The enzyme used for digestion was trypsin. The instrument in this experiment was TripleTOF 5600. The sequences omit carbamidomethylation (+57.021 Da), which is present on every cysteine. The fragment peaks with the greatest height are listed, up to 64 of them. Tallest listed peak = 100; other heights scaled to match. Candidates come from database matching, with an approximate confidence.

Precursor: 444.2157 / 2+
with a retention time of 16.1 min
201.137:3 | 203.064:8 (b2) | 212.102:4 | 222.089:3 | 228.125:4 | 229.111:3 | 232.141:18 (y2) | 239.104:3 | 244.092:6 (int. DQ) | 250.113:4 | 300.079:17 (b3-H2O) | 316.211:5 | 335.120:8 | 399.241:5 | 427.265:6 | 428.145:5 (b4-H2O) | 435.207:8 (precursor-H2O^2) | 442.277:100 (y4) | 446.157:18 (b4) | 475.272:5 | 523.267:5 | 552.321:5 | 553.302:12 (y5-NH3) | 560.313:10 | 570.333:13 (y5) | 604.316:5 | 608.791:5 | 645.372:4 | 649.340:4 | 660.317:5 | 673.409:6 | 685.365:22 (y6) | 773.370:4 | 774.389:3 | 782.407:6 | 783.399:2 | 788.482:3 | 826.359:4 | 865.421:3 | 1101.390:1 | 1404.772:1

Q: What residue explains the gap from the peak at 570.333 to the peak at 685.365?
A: The match is aspartate (D): gap 115.032, residue mass 115.027.

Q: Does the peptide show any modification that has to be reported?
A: Nope.

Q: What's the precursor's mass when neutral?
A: 886.417 Da; that is (m/z − 1.00728) times 2.

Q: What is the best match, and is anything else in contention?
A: DSDQPIGR (almost certain)